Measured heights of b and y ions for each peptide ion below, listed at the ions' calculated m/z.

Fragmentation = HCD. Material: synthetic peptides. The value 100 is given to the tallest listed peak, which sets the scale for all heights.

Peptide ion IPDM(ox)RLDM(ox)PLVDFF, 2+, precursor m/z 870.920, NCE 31
166.086 [20] [y1+] 211.144 [42] [b2+]
313.155 [80] [y2+] 326.171 [12] [b3+]
428.182 [10] [y3+] 502.731 [59] [b8++]
551.257 [95] [b9++] 607.799 [74] [b10++]
657.333 [27] [b11++] 714.847 [100] [b12++]
737.387 [23] [y6+] 742.392 [22] [b6+]
857.419 [48] [b7+] 884.422 [10] [y7+]
1004.454 [60] [b8+] 1214.591 [26] [b10+]
1313.659 [20] [b11+] 1428.686 [13] [b12+]

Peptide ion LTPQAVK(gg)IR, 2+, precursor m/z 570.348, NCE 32
175.119 [7] [y1+] 215.139 [7] [b2+]
288.203 [4] [y2+] 414.756 [2] [y6++]
463.283 [100] [y7++] 513.806 [5] [y8++]
530.341 [10] [y3+] 629.409 [16] [y4+]
700.446 [51] [y5+] 828.505 [22] [y6+]
925.558 [38] [y7+]

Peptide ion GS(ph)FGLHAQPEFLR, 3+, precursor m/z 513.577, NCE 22
175.119 [3] [y1+] 225.027 [9] [b2+]
288.203 [1] [y2+] 331.187 [56] [y5++]
395.216 [3] [y6++] 430.735 [3] [y7++]
435.271 [13] [y3+] 499.264 [12] [y8++]
552.729 [2] [b10++] 555.806 [9] [y9++]
564.314 [6] [y4+] 584.317 [69] [y10++]
657.851 [50] [y11++] 661.367 [100] [y5+]
789.425 [6] [y6+] 860.462 [5] [y7+]
878.356 [4] [b8+]

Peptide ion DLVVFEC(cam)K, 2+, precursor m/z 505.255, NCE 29
147.113 [2] [y1+] 229.118 [93] [b2+]
307.143 [33] [y2+] 328.187 [31] [b3+]
341.665 [2] [y5++] 391.199 [2] [y6++]
427.255 [3] [b4+] 436.186 [13] [y3+]
583.254 [67] [y4+] 682.323 [100] [y5+]
781.391 [64] [y6+]

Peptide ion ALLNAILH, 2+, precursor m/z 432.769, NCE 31
156.077 [85] [y1+] 185.128 [73] [b2+]
269.161 [100] [y2+] 382.245 [13] [y3+]
412.255 [37] [b4+] 453.282 [13] [y4+]
567.325 [54] [y5+] 680.409 [46] [y6+]

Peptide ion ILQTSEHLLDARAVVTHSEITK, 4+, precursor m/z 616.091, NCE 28
147.113 [17] [y1+] 227.175 [30] [b2+]
355.234 [9] [b3+] 437.917 [26] [y12+++]
583.328 [4] [b16+++] 640.350 [9] [y17+++]
656.373 [70] [y12++] 669.360 [17] [y18+++]
672.356 [4] [b6+] 703.043 [70] [y19+++]
713.886 [4] [y13++] 714.378 [4] [y6+]
745.729 [100] [y20+++] 770.428 [9] [y14++]
783.424 [65] [y21+++] 809.415 [4] [b7+]
815.426 [9] [y7+] 826.970 [9] [y15++]
895.500 [4] [y16++] 1003.537 [13] [y18++]
1054.061 [13] [y19++] 1150.610 [9] [b10+]

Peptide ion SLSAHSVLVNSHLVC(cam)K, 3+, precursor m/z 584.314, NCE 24
201.123 [25] [b2+] 584.829 [75] [y10++]
628.345 [25] [y11++] 673.365 [12] [b13++]
696.874 [50] [y12++] 722.899 [12] [b14++]
732.393 [25] [y13++] 775.909 [100] [y14++]
795.436 [25] [b8+] 802.914 [12] [b15++]
857.430 [25] [y7+]

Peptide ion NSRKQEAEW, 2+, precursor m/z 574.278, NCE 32
202.082 [9] [b2+] 205.097 [76] [y1+]
307.672 [9] [b5++] 334.140 [9] [y2+]
358.183 [22] [b3+] 372.193 [15] [b6++]
407.712 [41] [b7++] 472.233 [91] [b8++]
486.278 [17] [b4+] 517.257 [7] [y8++]
614.337 [32] [b5+] 743.379 [75] [b6+]
814.417 [81] [b7+] 943.459 [100] [b8+]
946.474 [5] [y7+]

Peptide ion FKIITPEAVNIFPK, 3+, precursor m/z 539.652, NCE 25
147.113 [6] [y1+] 244.166 [42] [y2+]
276.171 [12] [b2+] 302.197 [7] [b5++]
309.684 [5] [y5++] 350.723 [14] [b6++]
359.218 [12] [y6++] 389.255 [7] [b3+]
391.234 [26] [y3+] 394.737 [6] [y7++]
415.245 [16] [b7++] 450.763 [24] [b8++]
500.297 [4] [b9++] 502.339 [23] [b4+]
504.318 [18] [y4+] 507.785 [100] [y9++]
557.319 [5] [b10++] 558.308 [23] [y10++]
603.386 [47] [b5+] 613.861 [3] [b11++]
618.361 [85] [y5+] 687.395 [2] [b12++]
700.439 [1] [b6+] 717.429 [43] [y6+]
735.440 [3] [y13++] 788.466 [60] [y7+]
829.482 [24] [b7+] 900.519 [42] [b8+]
917.509 [13] [y8+] 999.587 [5] [b9+]
1014.562 [12] [y9+] 1113.630 [5] [b10+]
1115.609 [2] [y10+] 1226.714 [2] [b11+]

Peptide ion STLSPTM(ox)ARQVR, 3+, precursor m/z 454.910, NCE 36
175.119 [100] [y1+] 189.087 [82] [b2+]
274.187 [9] [y2+] 315.196 [18] [y5++]
402.246 [36] [y3+] 439.237 [23] [y7++]
487.764 [82] [y8++] 531.280 [100] [y9++]
587.822 [55] [y10++]

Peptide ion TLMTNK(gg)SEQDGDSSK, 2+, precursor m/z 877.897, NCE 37
147.113 [18] [y1+] 215.139 [88] [b2+]
234.145 [24] [y2+] 321.177 [39] [y3+]
436.204 [11] [y4+] 493.225 [56] [y5+]
608.252 [40] [y6+] 736.311 [13] [y7+]
865.353 [30] [y8+] 952.385 [100] [y9+]
1194.523 [19] [y10+] 1308.566 [17] [y11+]
1409.614 [17] [y12+] 1540.654 [12] [y13+]

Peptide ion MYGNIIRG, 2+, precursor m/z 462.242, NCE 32
232.140 [4] [y2+] 295.111 [4] [b2+]
345.224 [8] [y3+] 352.133 [2] [b3+]
458.309 [6] [y4+] 572.352 [10] [y5+]
629.373 [100] [y6+] 692.344 [3] [b6+]
792.436 [46] [y7+]

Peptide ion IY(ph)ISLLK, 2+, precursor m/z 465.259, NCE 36
147.113 [48] [y1+] 260.197 [36] [y2+]
357.121 [100] [b2+] 373.281 [10] [y3+]
460.313 [23] [y4+] 470.205 [29] [b3+]
557.237 [39] [b4+] 573.397 [15] [y5+]
670.321 [3] [b5+] 816.427 [23] [y6+]